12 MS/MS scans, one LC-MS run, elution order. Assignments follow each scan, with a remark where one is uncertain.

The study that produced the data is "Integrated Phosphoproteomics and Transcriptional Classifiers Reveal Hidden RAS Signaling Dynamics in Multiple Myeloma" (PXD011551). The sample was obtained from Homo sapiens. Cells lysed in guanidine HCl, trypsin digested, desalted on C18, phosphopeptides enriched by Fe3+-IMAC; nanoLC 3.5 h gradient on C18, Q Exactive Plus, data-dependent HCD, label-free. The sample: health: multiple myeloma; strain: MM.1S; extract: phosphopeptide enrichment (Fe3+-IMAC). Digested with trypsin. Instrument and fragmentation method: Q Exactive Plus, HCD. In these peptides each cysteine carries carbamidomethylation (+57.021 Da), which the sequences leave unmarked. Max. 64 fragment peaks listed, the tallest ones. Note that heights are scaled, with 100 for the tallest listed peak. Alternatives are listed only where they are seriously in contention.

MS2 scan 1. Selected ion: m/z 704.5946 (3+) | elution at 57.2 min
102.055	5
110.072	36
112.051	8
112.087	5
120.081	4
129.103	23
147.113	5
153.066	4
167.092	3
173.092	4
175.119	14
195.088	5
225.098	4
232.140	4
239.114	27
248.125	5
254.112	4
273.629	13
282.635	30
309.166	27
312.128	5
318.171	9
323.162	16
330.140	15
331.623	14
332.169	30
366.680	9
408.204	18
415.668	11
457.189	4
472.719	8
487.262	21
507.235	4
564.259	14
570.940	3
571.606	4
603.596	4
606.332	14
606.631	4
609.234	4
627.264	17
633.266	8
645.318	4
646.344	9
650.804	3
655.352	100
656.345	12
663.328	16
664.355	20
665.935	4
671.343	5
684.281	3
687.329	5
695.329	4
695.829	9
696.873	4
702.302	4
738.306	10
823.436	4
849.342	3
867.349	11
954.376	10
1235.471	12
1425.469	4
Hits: {"RGGHSS[+79.9663]VS[+79.9663]TESESSSFHSS": "85%", "RGGHS[+79.9663]SVS[+79.9663]TESESSSFHSS": "10%"}
PTMs: phosphorylation on S6 and phosphorylation on S8
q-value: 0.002
Peak labels under the best match:
102.055	5	immonium E
110.072	36	immonium H
112.051	8	unassigned
112.087	5	immonium R-NH3
120.081	4	immonium F
129.103	23	unassigned
147.113	5	unassigned
153.066	4	unassigned
167.092	3	unassigned
173.092	4	unassigned
175.119	14	unassigned
195.088	5	unassigned
225.098	4	unassigned
232.140	4	unassigned
239.114	27	unassigned
248.125	5	b5++
254.112	4	unassigned
273.629	13	unassigned
282.635	30	b6-H3PO4++
309.166	27	unassigned
312.128	5	y3-H2O+
318.171	9	unassigned
323.162	16	unassigned
330.140	15	y3+
331.623	14	b6++
332.169	30	b7-H3PO4++
366.680	9	unassigned
408.204	18	b4+
415.668	11	b8-H3PO4++
457.189	4	unassigned
472.719	8	unassigned
487.262	21	unassigned
507.235	4	unassigned
564.259	14	b6-H3PO4+
570.940	3	unassigned
571.606	4	unassigned
603.596	4	unassigned
606.332	14	unassigned
606.631	4	unassigned
609.234	4	unassigned
627.264	17	unassigned
633.266	8	y6-H2O+
645.318	4	unassigned
646.344	9	unassigned
650.804	3	unassigned
655.352	100	unassigned
656.345	12	unassigned
663.328	16	b7-H3PO4+
664.355	20	unassigned
665.935	4	unassigned
671.343	5	unassigned
684.281	3	unassigned
687.329	5	unassigned
695.329	4	unassigned
695.829	9	unassigned
696.873	4	unassigned
702.302	4	unassigned
738.306	10	y7+
823.436	4	unassigned
849.342	3	y8-H2O+
867.349	11	y8+
954.376	10	y9+
1235.471	12	unassigned
1425.469	4	unassigned

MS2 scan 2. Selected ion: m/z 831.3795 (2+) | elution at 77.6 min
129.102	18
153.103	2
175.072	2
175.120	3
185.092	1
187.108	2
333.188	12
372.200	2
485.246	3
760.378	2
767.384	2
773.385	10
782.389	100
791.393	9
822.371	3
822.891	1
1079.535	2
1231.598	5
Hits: {"SRTAS[+79.9663]GSSVTSLDGTR": "25%", "S[+79.9663]RTASGSSVTSLDGTR": "20%", "SRT[+79.9663]ASGSSVTSLDGTR": "10%"}
Peak labels under the best match:
129.102	18	unassigned
153.103	2	unassigned
175.072	2	int(SS)
175.120	3	y1+
185.092	1	unassigned
187.108	2	int(SV)
333.188	12	y3+
372.200	2	unassigned
485.246	3	b5-H3PO4+
760.378	2	unassigned
767.384	2	unassigned
773.385	10	unassigned
782.389	100	precursor-H3PO4++
791.393	9	unassigned
822.371	3	precursor-H2O++
822.891	1	unassigned
1079.535	2	y11+
1231.598	5	b13-H3PO4+

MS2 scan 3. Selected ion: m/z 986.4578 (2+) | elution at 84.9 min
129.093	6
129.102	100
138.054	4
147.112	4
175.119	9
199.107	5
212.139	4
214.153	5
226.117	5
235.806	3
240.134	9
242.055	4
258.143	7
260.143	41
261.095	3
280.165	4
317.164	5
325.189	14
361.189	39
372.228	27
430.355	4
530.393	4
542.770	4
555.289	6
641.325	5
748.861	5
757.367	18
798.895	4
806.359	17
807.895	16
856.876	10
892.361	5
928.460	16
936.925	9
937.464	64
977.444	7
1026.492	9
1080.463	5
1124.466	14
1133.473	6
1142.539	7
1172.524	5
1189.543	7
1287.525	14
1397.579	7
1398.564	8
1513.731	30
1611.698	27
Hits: {"MKTPVQYSQQQNS[+79.9663]PQK": "90%"}
PTMs: phosphorylation on S13
Peak labels:
129.093	6	unassigned
129.102	100	y1-H2O+
138.054	4	unassigned
147.112	4	y1+
175.119	9	unassigned
199.107	5	int(TP)
212.139	4	unassigned
214.153	5	unassigned
226.117	5	int(PQ)
235.806	3	unassigned
240.134	9	unassigned
242.055	4	unassigned
258.143	7	y2-NH3+
260.143	41	b2+
261.095	3	unassigned
280.165	4	unassigned
317.164	5	unassigned
325.189	14	int(PVQ)
361.189	39	b3+
372.228	27	y3+
430.355	4	unassigned
530.393	4	unassigned
542.770	4	unassigned
555.289	6	y5-H3PO4+
641.325	5	unassigned
748.861	5	unassigned
757.367	18	y13-H3PO4++
798.895	4	unassigned
806.359	17	y13++
807.895	16	y14-H3PO4++
856.876	10	y14++
892.361	5	y7-NH3+
928.460	16	unassigned
936.925	9	unassigned
937.464	64	precursor-H3PO4++
977.444	7	precursor-H2O++
1026.492	9	y9-H3PO4+
1080.463	5	unassigned
1124.466	14	y9+
1133.473	6	unassigned
1142.539	7	unassigned
1172.524	5	unassigned
1189.543	7	y10-H3PO4+
1287.525	14	y10+
1397.579	7	y11-H2O+
1398.564	8	y11-NH3+
1513.731	30	y13-H3PO4+
1611.698	27	y13+

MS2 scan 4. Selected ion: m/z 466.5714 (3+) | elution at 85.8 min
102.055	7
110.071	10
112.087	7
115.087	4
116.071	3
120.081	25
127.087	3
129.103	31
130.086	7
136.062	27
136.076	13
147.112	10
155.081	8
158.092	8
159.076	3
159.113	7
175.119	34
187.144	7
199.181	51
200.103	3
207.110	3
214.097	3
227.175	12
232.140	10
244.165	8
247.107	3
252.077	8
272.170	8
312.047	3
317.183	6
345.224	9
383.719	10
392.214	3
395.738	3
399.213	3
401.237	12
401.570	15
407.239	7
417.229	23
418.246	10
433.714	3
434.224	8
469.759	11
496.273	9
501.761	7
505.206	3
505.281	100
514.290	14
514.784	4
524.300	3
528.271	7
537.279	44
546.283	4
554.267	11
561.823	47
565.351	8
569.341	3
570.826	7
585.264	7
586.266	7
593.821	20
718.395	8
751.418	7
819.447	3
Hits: {"ILASM[+15.9949]PS[+79.9663]RTIGR": "55%", "ILASM[+15.9949]PSRT[+79.9663]IGR": "25%", "ILAS[+79.9663]M[+15.9949]PSRTIGR": "20%"}
Peak labels under the best match:
102.055	7	unassigned
110.071	10	unassigned
112.087	7	immonium R-NH3
115.087	4	unassigned
116.071	3	unassigned
120.081	25	unassigned
127.087	3	unassigned
129.103	31	unassigned
130.086	7	unassigned
136.062	27	unassigned
136.076	13	unassigned
147.112	10	unassigned
155.081	8	unassigned
158.092	8	y1-NH3+
159.076	3	unassigned
159.113	7	unassigned
175.119	34	y1+
187.144	7	unassigned
199.181	51	a2+
200.103	3	unassigned
207.110	3	unassigned
214.097	3	unassigned
227.175	12	b2+
232.140	10	y2+
244.165	8	unassigned
247.107	3	unassigned
252.077	8	unassigned
272.170	8	unassigned
312.047	3	unassigned
317.183	6	unassigned
345.224	9	y3+
383.719	10	unassigned
392.214	3	unassigned
395.738	3	unassigned
399.213	3	unassigned
401.237	12	unassigned
401.570	15	unassigned
407.239	7	unassigned
417.229	23	unassigned
418.246	10	unassigned
433.714	3	y7++
434.224	8	unassigned
469.759	11	unassigned
496.273	9	unassigned
501.761	7	y9-H3PO4++
505.206	3	unassigned
505.281	100	unassigned
514.290	14	unassigned
514.784	4	unassigned
524.300	3	unassigned
528.271	7	unassigned
537.279	44	y10-H3PO4++
546.283	4	unassigned
554.267	11	y10-CH4SO++
561.823	47	unassigned
565.351	8	unassigned
569.341	3	unassigned
570.826	7	unassigned
585.264	7	unassigned
586.266	7	y10++
593.821	20	y11-H3PO4++
718.395	8	unassigned
751.418	7	unassigned
819.447	3	unassigned

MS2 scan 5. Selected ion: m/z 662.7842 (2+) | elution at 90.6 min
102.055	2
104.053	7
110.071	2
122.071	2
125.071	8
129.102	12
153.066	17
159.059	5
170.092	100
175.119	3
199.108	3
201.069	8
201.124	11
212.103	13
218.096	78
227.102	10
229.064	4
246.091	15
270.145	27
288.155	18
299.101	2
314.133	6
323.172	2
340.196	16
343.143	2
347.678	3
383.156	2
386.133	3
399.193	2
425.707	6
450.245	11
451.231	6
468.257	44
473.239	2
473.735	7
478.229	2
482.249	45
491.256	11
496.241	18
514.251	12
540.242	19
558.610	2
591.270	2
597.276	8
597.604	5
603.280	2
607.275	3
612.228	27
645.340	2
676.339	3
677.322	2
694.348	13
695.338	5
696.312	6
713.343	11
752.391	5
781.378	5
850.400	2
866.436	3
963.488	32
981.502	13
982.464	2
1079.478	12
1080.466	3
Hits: {"NMPNKQPESS[+79.9663]L": "85%", "NMPNKQPES[+79.9663]SL": "15%"}
PTMs: phosphorylation on S10
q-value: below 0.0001
Peak labels under the best match:
102.055	2	immonium E
104.053	7	immonium M
110.071	2	unassigned
122.071	2	unassigned
125.071	8	unassigned
129.102	12	unassigned
153.066	17	unassigned
159.059	5	unassigned
170.092	100	unassigned
175.119	3	unassigned
199.108	3	unassigned
201.069	8	unassigned
201.124	11	y2-H3PO4+
212.103	13	unassigned
218.096	78	a2+
227.102	10	unassigned
229.064	4	b2-NH3+
246.091	15	b2+
270.145	27	unassigned
288.155	18	y3-H3PO4+
299.101	2	y2+
314.133	6	int(PES)
323.172	2	unassigned
340.196	16	int(PNK)
343.143	2	b3+
347.678	3	unassigned
383.156	2	unassigned
386.133	3	y3+
399.193	2	unassigned
425.707	6	unassigned
450.245	11	unassigned
451.231	6	unassigned
468.257	44	int(PNKQ)
473.239	2	unassigned
473.735	7	unassigned
478.229	2	unassigned
482.249	45	unassigned
491.256	11	y9-H3PO4++
496.241	18	unassigned
514.251	12	y5-H3PO4+
540.242	19	y9++
558.610	2	unassigned
591.270	2	unassigned
597.276	8	unassigned
597.604	5	unassigned
603.280	2	unassigned
607.275	3	unassigned
612.228	27	y5+
645.340	2	unassigned
676.339	3	unassigned
677.322	2	unassigned
694.348	13	int(PNKQPE)
695.338	5	unassigned
696.312	6	b6-NH3+
713.343	11	b6+
752.391	5	unassigned
781.378	5	unassigned
850.400	2	unassigned
866.436	3	unassigned
963.488	32	unassigned
981.502	13	y9-H3PO4+
982.464	2	unassigned
1079.478	12	y9+
1080.466	3	unassigned

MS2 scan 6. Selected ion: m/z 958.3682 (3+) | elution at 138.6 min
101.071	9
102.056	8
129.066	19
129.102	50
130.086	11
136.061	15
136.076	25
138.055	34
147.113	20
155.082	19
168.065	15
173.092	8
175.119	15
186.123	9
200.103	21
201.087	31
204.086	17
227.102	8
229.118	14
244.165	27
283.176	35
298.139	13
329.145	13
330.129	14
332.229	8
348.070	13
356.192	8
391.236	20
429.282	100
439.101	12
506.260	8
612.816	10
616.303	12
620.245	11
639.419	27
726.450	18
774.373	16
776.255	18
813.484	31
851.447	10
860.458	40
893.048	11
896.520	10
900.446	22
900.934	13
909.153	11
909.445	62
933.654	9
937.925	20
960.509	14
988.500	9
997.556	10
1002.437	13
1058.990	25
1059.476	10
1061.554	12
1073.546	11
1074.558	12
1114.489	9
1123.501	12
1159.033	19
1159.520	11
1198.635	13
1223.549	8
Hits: {"LDS[+79.9663]SEMDHS[+79.9663]ENEDYTM[+15.9949]SSPLPGKK": "40%", "LDS[+79.9663]S[+79.9663]EMDHSENEDYTM[+15.9949]SSPLPGKK": "35%", "LDSS[+79.9663]EMDHS[+79.9663]ENEDYTM[+15.9949]SSPLPGKK": "10%"}
Peak labels under the best match:
101.071	9	unassigned
102.056	8	immonium E
129.066	19	unassigned
129.102	50	y1-H2O+
130.086	11	y1-NH3+
136.061	15	unassigned
136.076	25	immonium Y
138.055	34	unassigned
147.113	20	y1+
155.082	19	unassigned
168.065	15	unassigned
173.092	8	unassigned
175.119	15	unassigned
186.123	9	unassigned
200.103	21	unassigned
201.087	31	unassigned
204.086	17	unassigned
227.102	8	unassigned
229.118	14	b2+
244.165	27	unassigned
283.176	35	int(PGK)
298.139	13	b3-H3PO4+
329.145	13	unassigned
330.129	14	unassigned
332.229	8	y3+
348.070	13	unassigned
356.192	8	unassigned
391.236	20	unassigned
429.282	100	y4+
439.101	12	unassigned
506.260	8	unassigned
612.816	10	y11++
616.303	12	unassigned
620.245	11	unassigned
639.419	27	y6+
726.450	18	y7+
774.373	16	unassigned
776.255	18	b13-H3PO4++
813.484	31	y8+
851.447	10	unassigned
860.458	40	unassigned
893.048	11	unassigned
896.520	10	y9-CH4SO+
900.446	22	unassigned
900.934	13	unassigned
909.153	11	unassigned
909.445	62	unassigned
933.654	9	unassigned
937.925	20	unassigned
960.509	14	y9+
988.500	9	unassigned
997.556	10	unassigned
1002.437	13	unassigned
1058.990	25	unassigned
1059.476	10	unassigned
1061.554	12	y10+
1073.546	11	unassigned
1074.558	12	unassigned
1114.489	9	unassigned
1123.501	12	unassigned
1159.033	19	unassigned
1159.520	11	unassigned
1198.635	13	unassigned
1223.549	8	unassigned

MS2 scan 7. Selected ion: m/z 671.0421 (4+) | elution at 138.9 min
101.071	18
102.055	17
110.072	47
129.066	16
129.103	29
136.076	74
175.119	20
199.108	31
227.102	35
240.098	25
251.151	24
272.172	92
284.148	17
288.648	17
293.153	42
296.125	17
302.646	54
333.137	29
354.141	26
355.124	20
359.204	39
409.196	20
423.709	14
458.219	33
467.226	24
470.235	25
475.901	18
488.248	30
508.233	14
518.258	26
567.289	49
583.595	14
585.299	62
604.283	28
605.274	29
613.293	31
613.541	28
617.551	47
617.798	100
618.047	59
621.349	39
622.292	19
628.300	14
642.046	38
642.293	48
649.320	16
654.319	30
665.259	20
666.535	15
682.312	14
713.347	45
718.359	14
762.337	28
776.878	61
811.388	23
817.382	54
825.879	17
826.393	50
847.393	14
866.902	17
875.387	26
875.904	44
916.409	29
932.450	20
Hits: {"QQDLHLES[+79.9663]PQRQPEYS[+79.9663]PESPR": "90%"}
PTMs: phosphorylation on S8 and phosphorylation on S16
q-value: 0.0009
Peak labels:
101.071	18	a1+
102.055	17	immonium E
110.072	47	immonium H
129.066	16	unassigned
129.103	29	unassigned
136.076	74	immonium Y
175.119	20	y1+
199.108	31	int(PE-CO)
227.102	35	int(PE)
240.098	25	b2-NH3+
251.151	24	int(LH)
272.172	92	y2+
284.148	17	y5-H2O++
288.648	17	unassigned
293.153	42	y5++
296.125	17	unassigned
302.646	54	b5-H2O++
333.137	29	unassigned
354.141	26	b3-H2O+
355.124	20	b3-NH3+
359.204	39	y3+
409.196	20	y7-H3PO4++
423.709	14	b7-H2O++
458.219	33	unassigned
467.226	24	b4-H2O+
470.235	25	y4-H2O+
475.901	18	unassigned
488.248	30	y4+
508.233	14	unassigned
518.258	26	unassigned
567.289	49	y5-H2O+
583.595	14	unassigned
585.299	62	y5+
604.283	28	b5-H2O+
605.274	29	b5-NH3+
613.293	31	unassigned
613.541	28	unassigned
617.551	47	unassigned
617.798	100	unassigned
618.047	59	unassigned
621.349	39	unassigned
622.292	19	b5+
628.300	14	unassigned
642.046	38	unassigned
642.293	48	unassigned
649.320	16	unassigned
654.319	30	y6-H3PO4+
665.259	20	unassigned
666.535	15	precursor-H2O++++
682.312	14	unassigned
713.347	45	unassigned
718.359	14	b6-NH3+
762.337	28	b12-NH3++
776.878	61	y13-H3PO4++
811.388	23	unassigned
817.382	54	y7-H3PO4+
825.879	17	unassigned
826.393	50	unassigned
847.393	14	b7-NH3+
866.902	17	unassigned
875.387	26	b14-NH3++
875.904	44	unassigned
916.409	29	unassigned
932.450	20	unassigned

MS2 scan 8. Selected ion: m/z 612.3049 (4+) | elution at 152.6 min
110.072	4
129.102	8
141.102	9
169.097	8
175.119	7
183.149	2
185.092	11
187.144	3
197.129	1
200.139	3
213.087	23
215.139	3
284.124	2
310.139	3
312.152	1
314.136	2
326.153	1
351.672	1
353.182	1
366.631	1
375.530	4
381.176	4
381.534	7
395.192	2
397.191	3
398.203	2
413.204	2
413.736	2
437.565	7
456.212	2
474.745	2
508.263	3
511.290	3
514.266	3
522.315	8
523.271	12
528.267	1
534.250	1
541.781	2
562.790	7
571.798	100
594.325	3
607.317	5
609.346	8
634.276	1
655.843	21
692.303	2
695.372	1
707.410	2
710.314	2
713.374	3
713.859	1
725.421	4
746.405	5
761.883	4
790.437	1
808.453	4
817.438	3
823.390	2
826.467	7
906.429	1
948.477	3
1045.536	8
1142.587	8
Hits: {"AKS[+79.9663]ELTLTPDPAPPMAHSPLHR": "95%"}
PTMs: phosphorylation on S3
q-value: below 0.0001
Peak labels:
110.072	4	immonium H
129.102	8	unassigned
141.102	9	int(PA-CO)
169.097	8	int(PA)
175.119	7	y1+
183.149	2	unassigned
185.092	11	int(SP)
187.144	3	int(LT-CO)
197.129	1	int(LT-H2O)
200.139	3	b2+
213.087	23	int(PD)
215.139	3	int(LT)
284.124	2	int(DPA)
310.139	3	int(PDP)
312.152	1	unassigned
314.136	2	int(TPD)
326.153	1	int(PPM)
351.672	1	unassigned
353.182	1	unassigned
366.631	1	unassigned
375.530	4	unassigned
381.176	4	int(PDPA)
381.534	7	y10+++
395.192	2	unassigned
397.191	3	int(APPM)
398.203	2	b4-H3PO4+
413.204	2	unassigned
413.736	2	b8-H3PO4++
437.565	7	y12+++
456.212	2	unassigned
474.745	2	y8++
508.263	3	unassigned
511.290	3	b5-H3PO4+
514.266	3	y9-H2O++
522.315	8	y4+
523.271	12	y9++
528.267	1	unassigned
534.250	1	int(PPMAH)
541.781	2	unassigned
562.790	7	y10-H2O++
571.798	100	y10++
594.325	3	unassigned
607.317	5	y11++
609.346	8	y5+
634.276	1	unassigned
655.843	21	y12++
692.303	2	b6-H2O+
695.372	1	unassigned
707.410	2	unassigned
710.314	2	b6+
713.374	3	unassigned
713.859	1	unassigned
725.421	4	b7-H3PO4+
746.405	5	y6+
761.883	4	y14++
790.437	1	unassigned
808.453	4	unassigned
817.438	3	y7+
823.390	2	b7+
826.467	7	b8-H3PO4+
906.429	1	b8-H2O+
948.477	3	y8+
1045.536	8	y9+
1142.587	8	y10+

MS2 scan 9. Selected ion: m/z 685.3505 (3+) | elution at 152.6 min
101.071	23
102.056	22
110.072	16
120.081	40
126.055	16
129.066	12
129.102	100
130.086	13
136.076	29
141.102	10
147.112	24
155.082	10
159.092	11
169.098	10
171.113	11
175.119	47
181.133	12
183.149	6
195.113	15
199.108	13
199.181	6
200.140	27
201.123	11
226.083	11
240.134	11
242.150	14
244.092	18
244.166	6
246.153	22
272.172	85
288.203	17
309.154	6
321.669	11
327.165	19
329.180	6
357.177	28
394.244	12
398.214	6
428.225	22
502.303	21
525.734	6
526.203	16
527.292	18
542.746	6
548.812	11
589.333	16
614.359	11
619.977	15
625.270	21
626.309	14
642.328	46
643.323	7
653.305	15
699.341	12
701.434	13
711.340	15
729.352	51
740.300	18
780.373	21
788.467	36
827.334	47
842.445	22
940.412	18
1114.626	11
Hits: {"KAPPPPISPTQLSDVSS[+79.9663]PR": "85%", "KAPPPPISPTQLSDVS[+79.9663]SPR": "15%"}
PTMs: phosphorylation on S17
Peak labels under the best match:
101.071	23	immonium Q
102.056	22	unassigned
110.072	16	unassigned
120.081	40	unassigned
126.055	16	unassigned
129.066	12	unassigned
129.102	100	unassigned
130.086	13	unassigned
136.076	29	unassigned
141.102	10	int(AP-CO)
147.112	24	unassigned
155.082	10	unassigned
159.092	11	unassigned
169.098	10	int(AP)
171.113	11	int(PT-CO)
175.119	47	y1+
181.133	12	unassigned
183.149	6	unassigned
195.113	15	int(PP)
199.108	13	int(PT)
199.181	6	unassigned
200.140	27	b2+
201.123	11	int(IS)
226.083	11	unassigned
240.134	11	unassigned
242.150	14	int(QL)
244.092	18	unassigned
244.166	6	unassigned
246.153	22	b5++
272.172	85	y2+
288.203	17	unassigned
309.154	6	int(PTQ-H2O)
321.669	11	unassigned
327.165	19	int(PTQ)
329.180	6	int(QLS)
357.177	28	unassigned
394.244	12	b4+
398.214	6	unassigned
428.225	22	y4-H3PO4+
502.303	21	int(PPPPI)
525.734	6	y9-H2O++
526.203	16	y4+
527.292	18	y5-H3PO4+
542.746	6	unassigned
548.812	11	b11-H2O++
589.333	16	int(PPPPIS)
614.359	11	b12++
619.977	15	unassigned
625.270	21	y5+
626.309	14	unassigned
642.328	46	unassigned
643.323	7	unassigned
653.305	15	unassigned
699.341	12	unassigned
701.434	13	b7+
711.340	15	unassigned
729.352	51	y7-H3PO4+
740.300	18	y6+
780.373	21	unassigned
788.467	36	b8+
827.334	47	y7+
842.445	22	y8-H3PO4+
940.412	18	y8+
1114.626	11	b11+

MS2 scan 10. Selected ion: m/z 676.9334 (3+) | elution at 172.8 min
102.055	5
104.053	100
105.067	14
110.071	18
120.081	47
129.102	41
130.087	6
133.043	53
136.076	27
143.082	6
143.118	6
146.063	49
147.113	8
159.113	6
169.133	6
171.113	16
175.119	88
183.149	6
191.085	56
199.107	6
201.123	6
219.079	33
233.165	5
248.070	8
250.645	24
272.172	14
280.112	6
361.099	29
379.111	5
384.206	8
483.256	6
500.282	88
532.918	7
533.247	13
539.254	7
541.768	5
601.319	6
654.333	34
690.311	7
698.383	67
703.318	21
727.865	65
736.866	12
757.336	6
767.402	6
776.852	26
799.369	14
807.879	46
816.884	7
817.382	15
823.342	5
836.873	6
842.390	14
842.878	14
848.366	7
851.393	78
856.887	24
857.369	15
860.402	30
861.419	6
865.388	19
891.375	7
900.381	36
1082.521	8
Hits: {"MSCFS[+79.9663]RPSMS[+79.9663]PTPLDR": "80%", "MSCFSRPS[+79.9663]MS[+79.9663]PTPLDR": "15%"}
Peak labels under the best match:
102.055	5	unassigned
104.053	100	immonium M
105.067	14	unassigned
110.071	18	unassigned
120.081	47	immonium F
129.102	41	unassigned
130.087	6	unassigned
133.043	53	immonium C(cam)
136.076	27	unassigned
143.082	6	unassigned
143.118	6	unassigned
146.063	49	unassigned
147.113	8	unassigned
159.113	6	unassigned
169.133	6	unassigned
171.113	16	int(PT-CO)
175.119	88	y1+
183.149	6	unassigned
191.085	56	a2+
199.107	6	int(PT)
201.123	6	unassigned
219.079	33	b2+
233.165	5	unassigned
248.070	8	int(SC)
250.645	24	y4++
272.172	14	unassigned
280.112	6	unassigned
361.099	29	b3-H2O+
379.111	5	b3+
384.206	8	y7-H3PO4++
483.256	6	y4-NH3+
500.282	88	y4+
532.918	7	unassigned
533.247	13	unassigned
539.254	7	unassigned
541.768	5	y10-H3PO4++
601.319	6	unassigned
654.333	34	unassigned
690.311	7	unassigned
698.383	67	y6+
703.318	21	y12-H3PO4++
727.865	65	unassigned
736.866	12	unassigned
757.336	6	unassigned
767.402	6	y7-H3PO4+
776.852	26	y13-H3PO4++
799.369	14	unassigned
807.879	46	unassigned
816.884	7	unassigned
817.382	15	unassigned
823.342	5	unassigned
836.873	6	unassigned
842.390	14	unassigned
842.878	14	unassigned
848.366	7	unassigned
851.393	78	unassigned
856.887	24	unassigned
857.369	15	unassigned
860.402	30	unassigned
861.419	6	unassigned
865.388	19	y7+
891.375	7	unassigned
900.381	36	y15-H3PO4++
1082.521	8	y10-H3PO4+

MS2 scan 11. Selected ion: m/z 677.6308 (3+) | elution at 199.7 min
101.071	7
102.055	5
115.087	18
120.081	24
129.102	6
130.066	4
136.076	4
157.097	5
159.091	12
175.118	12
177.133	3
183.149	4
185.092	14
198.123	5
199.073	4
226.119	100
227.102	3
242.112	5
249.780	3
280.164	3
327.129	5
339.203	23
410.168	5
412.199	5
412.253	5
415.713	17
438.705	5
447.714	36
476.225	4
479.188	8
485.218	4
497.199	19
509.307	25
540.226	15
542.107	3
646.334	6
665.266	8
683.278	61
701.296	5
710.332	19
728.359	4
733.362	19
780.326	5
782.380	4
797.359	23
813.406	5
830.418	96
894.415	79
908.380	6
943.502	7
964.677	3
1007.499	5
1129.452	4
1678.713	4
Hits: {"S[+79.9663]TSEGAWPQLPSGLSM[+15.9949]MR": "35%", "S[+79.9663]TSEGAWPQLPSGLSMM[+15.9949]R": "30%", "STS[+79.9663]EGAWPQLPSGLSM[+15.9949]MR": "10%", "ST[+79.9663]SEGAWPQLPSGLSM[+15.9949]MR": "10%"}
Peak labels under the best match:
101.071	7	immonium Q
102.055	5	immonium E
115.087	18	unassigned
120.081	24	unassigned
129.102	6	unassigned
130.066	4	unassigned
136.076	4	unassigned
157.097	5	unassigned
159.091	12	immonium W
175.118	12	y1+
177.133	3	unassigned
183.149	4	unassigned
185.092	14	unassigned
198.123	5	unassigned
199.073	4	unassigned
226.119	100	unassigned
227.102	3	y3++
242.112	5	int(PSG)
249.780	3	unassigned
280.164	3	unassigned
327.129	5	unassigned
339.203	23	int(PQL)
410.168	5	unassigned
412.199	5	int(WPQ)
412.253	5	unassigned
415.713	17	y8-CH4SO++
438.705	5	y8-H2O++
447.714	36	y8++
476.225	4	y4-CH4SO+
479.188	8	unassigned
485.218	4	unassigned
497.199	19	unassigned
509.307	25	unassigned
540.226	15	y4+
542.107	3	unassigned
646.334	6	y6-CH4SO+
665.266	8	unassigned
683.278	61	unassigned
701.296	5	b7-H3PO4+
710.332	19	y6+
728.359	4	unassigned
733.362	19	y7-CH4SO+
780.326	5	y7-NH3+
782.380	4	unassigned
797.359	23	y7+
813.406	5	unassigned
830.418	96	y8-CH4SO+
894.415	79	y8+
908.380	6	unassigned
943.502	7	y9-CH4SO+
964.677	3	unassigned
1007.499	5	y9+
1129.452	4	unassigned
1678.713	4	unassigned

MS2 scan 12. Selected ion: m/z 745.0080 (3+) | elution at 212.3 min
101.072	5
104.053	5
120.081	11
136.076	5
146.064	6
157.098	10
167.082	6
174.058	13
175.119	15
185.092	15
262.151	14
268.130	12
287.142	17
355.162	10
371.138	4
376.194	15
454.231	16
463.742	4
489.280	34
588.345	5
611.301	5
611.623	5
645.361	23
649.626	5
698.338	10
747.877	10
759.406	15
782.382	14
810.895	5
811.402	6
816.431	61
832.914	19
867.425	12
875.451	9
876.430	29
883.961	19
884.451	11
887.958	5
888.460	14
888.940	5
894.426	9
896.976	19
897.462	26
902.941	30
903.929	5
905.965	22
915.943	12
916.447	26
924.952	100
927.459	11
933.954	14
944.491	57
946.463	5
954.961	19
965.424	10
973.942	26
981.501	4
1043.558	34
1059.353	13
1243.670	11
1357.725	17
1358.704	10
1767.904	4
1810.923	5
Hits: {"MLPS[+79.9663]TS[+79.9663]VNSLVQGNGVLNSR": "45%", "MLPS[+79.9663]T[+79.9663]SVNSLVQGNGVLNSR": "35%", "MLPST[+79.9663]S[+79.9663]VNSLVQGNGVLNSR": "20%"}
Peak labels under the best match:
101.072	5	immonium Q
104.053	5	immonium M
120.081	11	unassigned
136.076	5	unassigned
146.064	6	unassigned
157.098	10	unassigned
167.082	6	unassigned
174.058	13	unassigned
175.119	15	y1+
185.092	15	unassigned
262.151	14	y2+
268.130	12	unassigned
287.142	17	unassigned
355.162	10	unassigned
371.138	4	unassigned
376.194	15	y3+
454.231	16	unassigned
463.742	4	y9-H2O++
489.280	34	y4+
588.345	5	y5+
611.301	5	unassigned
611.623	5	unassigned
645.361	23	y6+
649.626	5	unassigned
698.338	10	unassigned
747.877	10	unassigned
759.406	15	y7+
782.382	14	unassigned
810.895	5	unassigned
811.402	6	unassigned
816.431	61	y8+
832.914	19	unassigned
867.425	12	unassigned
875.451	9	unassigned
876.430	29	unassigned
883.961	19	unassigned
884.451	11	unassigned
887.958	5	unassigned
888.460	14	unassigned
888.940	5	unassigned
894.426	9	unassigned
896.976	19	unassigned
897.462	26	unassigned
902.941	30	unassigned
903.929	5	unassigned
905.965	22	unassigned
915.943	12	unassigned
916.447	26	unassigned
924.952	100	unassigned
927.459	11	y9-NH3+
933.954	14	unassigned
944.491	57	y9+
946.463	5	unassigned
954.961	19	unassigned
965.424	10	unassigned
973.942	26	unassigned
981.501	4	unassigned
1043.558	34	y10+
1059.353	13	b9-H2O+
1243.670	11	y12+
1357.725	17	y13+
1358.704	10	unassigned
1767.904	4	unassigned
1810.923	5	unassigned